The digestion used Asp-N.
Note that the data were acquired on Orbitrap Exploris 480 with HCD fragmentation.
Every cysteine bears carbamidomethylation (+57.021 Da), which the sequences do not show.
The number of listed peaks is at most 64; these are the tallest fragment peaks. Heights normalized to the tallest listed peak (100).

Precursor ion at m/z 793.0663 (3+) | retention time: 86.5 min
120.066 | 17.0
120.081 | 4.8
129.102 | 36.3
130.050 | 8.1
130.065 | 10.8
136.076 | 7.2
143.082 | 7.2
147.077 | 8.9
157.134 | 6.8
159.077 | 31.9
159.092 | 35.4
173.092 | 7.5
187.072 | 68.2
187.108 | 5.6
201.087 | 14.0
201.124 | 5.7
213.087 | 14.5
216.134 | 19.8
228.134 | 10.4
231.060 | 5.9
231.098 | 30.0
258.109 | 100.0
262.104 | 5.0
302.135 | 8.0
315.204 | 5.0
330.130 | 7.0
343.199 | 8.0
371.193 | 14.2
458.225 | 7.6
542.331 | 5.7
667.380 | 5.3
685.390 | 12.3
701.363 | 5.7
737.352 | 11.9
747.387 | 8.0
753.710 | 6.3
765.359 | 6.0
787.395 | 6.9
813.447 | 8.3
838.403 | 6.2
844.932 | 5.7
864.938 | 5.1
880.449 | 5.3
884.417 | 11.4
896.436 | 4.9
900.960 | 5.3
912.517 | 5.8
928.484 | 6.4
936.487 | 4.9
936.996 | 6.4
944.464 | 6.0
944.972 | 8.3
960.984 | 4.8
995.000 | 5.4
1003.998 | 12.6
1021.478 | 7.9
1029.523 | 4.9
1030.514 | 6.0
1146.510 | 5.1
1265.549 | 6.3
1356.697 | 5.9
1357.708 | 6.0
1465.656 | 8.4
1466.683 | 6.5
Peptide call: DAAISKVQVSLDEHFSKMAAET, 0.99
Modifications: none
Formula: C102H165N27O36S
Calculated mass: 2376.1631 Da
Error: +5.9 ppm
Explained intensity: 67%
Observed mass: 2376.177 Da
Fragment ions: 120.07 [y1] | 120.08 [immonium F] | 143.08 [int(AA)] | 159.08 [a2] | 173.09 [int(AE-CO)] | 187.07 [b2] | 187.11 [int(VS)] | 201.09 [int(AE)] | 201.12 [int(IS)] | 216.13 [int(SK)] | 228.13 [int(VQ)] | 231.10 [y2-H2O] | 258.11 [b3] | 302.14 [y3-H2O] | 315.20 [int(SKV)] | 343.20 [b7(2+)] | 371.19 [b4] | 458.23 [b5] | 667.38 [b7-H2O] | 685.39 [b7] | 737.35 [y7] | 747.39 [b14(2+)] | 787.40 [precursor-NH3(3+)] | 813.45 [b8] | 884.42 [y8] | 896.44 [y16(2+)] | 912.52 [b9] | 928.48 [b17(2+)] | 995.00 [y18-H2O(2+)] | 1004.00 [y18(2+)] | 1021.48 [y9] | 1029.52 [b19(2+)] | 1265.55 [y11] | 1356.70 [b13] | 1357.71 [b13 M+1] | 1465.66 [y13]